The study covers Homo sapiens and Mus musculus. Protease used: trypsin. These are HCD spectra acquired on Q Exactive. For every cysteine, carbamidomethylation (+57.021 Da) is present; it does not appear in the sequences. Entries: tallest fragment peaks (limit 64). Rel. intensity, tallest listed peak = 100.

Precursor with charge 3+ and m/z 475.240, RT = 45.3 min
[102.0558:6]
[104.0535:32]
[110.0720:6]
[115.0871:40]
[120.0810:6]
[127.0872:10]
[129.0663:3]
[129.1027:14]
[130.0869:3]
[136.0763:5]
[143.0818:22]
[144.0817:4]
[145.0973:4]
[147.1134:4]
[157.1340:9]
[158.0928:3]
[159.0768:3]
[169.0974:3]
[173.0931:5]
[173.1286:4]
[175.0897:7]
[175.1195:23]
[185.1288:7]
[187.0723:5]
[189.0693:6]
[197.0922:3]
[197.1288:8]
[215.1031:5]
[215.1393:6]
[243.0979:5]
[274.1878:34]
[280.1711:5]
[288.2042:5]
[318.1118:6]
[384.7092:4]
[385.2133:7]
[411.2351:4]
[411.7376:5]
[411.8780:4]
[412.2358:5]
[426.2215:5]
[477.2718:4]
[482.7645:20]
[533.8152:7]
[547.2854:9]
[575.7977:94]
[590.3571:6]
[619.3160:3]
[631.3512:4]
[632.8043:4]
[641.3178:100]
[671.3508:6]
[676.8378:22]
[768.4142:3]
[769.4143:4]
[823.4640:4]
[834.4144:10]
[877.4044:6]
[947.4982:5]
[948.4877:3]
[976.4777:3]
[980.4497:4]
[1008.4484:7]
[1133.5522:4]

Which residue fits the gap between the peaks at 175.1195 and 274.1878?
The separation is 99.0683, consistent with valine (V) at residue mass 99.0684.

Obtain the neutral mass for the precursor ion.
Computed: 1422.698 Da. Method: (m/z − 1.00728) × 3.

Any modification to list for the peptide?
No modifications to list.

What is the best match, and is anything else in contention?
AAMGELYEREVR
Probability: 0.99

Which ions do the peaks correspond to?
102.0558  immonium E
104.0535  immonium M
115.0871  a2
136.0763  immonium Y
143.0818  b2
158.0928  y1-NH3
159.0768  internal GE-CO
175.1195  y1
187.0723  internal GE
189.0693  internal MG
274.1878  y2
280.1711  y4++
318.1118  internal MGE
426.2215  y6++
482.7645  y7++
547.2854  y8++
575.7977  y9++
632.8043  y10-NH3++
641.3178  y10++
671.3508  y5-NH3
676.8378  y11++
834.4144  y6-NH3
947.4982  y7-NH3
1133.5522  y9-NH3

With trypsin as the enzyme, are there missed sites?
1 in total, after R9.

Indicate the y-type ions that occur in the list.
y1, y2, y4, y6, y7, y8, y9, y10 and y11.

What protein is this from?
Neurofilament heavy polypeptide (Nefh, P19246, Mus musculus), residues 138 to 149.

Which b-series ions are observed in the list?
b2.